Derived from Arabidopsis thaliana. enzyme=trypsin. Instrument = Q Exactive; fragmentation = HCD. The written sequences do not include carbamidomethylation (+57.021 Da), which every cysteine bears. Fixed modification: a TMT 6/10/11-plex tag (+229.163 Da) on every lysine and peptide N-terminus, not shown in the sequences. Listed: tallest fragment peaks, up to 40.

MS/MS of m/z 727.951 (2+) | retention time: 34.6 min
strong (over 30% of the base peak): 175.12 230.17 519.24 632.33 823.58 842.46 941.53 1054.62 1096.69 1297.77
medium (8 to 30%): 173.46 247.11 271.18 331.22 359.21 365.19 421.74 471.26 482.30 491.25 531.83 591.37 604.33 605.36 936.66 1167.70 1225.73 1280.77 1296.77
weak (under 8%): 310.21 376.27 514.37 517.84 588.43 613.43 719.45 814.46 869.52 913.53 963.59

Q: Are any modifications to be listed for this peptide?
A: No modification to report.

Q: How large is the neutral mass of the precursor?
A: 1453.887 Da, from (m/z − 1.00728) × 2.

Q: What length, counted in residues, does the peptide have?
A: A total of 10 residues.

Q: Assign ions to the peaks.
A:
175.12: y1
230.17: tag ion
271.18: y2-NH3
310.21: int(PLV)
331.22: a1
359.21: b1
491.25: a2
514.37: y4
519.24: b2
604.33: a3
613.43: y5
632.33: b3
814.46: a5
823.58: y7
842.46: b5
913.53: a6
936.66: y8
941.53: b6
1054.62: b7
1096.69: y9
1167.70: b8

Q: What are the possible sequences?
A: ECLPLVLIIR (prob. 0.99)

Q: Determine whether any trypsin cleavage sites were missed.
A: None present.